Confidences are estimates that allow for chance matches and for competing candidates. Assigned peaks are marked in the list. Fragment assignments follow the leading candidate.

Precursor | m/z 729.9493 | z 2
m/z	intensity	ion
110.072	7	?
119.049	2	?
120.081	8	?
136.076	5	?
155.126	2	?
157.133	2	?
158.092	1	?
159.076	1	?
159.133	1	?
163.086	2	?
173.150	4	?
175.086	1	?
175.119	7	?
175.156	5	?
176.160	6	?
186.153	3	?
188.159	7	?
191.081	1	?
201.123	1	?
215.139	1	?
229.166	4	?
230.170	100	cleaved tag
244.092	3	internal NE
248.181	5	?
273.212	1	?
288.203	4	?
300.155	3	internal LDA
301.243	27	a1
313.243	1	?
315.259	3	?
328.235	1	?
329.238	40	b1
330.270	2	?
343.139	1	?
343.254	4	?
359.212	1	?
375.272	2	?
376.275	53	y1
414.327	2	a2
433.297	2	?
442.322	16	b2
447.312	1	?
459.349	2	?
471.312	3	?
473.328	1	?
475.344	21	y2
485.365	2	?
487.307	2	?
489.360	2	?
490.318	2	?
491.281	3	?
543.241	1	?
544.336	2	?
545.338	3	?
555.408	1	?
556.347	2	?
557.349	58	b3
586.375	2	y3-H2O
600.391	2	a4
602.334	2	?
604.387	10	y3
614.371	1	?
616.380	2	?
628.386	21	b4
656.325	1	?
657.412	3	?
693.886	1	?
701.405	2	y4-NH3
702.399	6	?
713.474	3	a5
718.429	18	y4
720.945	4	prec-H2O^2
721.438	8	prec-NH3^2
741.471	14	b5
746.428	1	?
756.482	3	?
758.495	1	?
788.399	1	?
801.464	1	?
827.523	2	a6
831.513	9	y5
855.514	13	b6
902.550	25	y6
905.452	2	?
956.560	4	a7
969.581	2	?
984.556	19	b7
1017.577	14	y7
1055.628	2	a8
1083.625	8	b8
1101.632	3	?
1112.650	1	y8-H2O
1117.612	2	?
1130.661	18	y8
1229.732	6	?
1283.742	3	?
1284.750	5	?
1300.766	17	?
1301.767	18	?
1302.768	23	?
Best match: [TMT6plex]-VLDALNEVK[TMT6plex] [99%]
PTMs: a TMT 6/10/11-plex tag on the N-terminus and a TMT 6/10/11-plex tag on K9
Precursor error: -1.3 ppm
Matched intensity: 69%
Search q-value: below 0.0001
Source protein: Carbonic anhydrase 1 (CA1, P00917)
Protein positions: 161-169
Organism: Equus caballus
Residues whose order the peaks leave open: none

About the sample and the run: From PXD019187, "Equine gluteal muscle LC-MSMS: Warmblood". Biological source: Equus caballus. Proteins were cut into peptides with trypsin. Instrument | Q Exactive HF.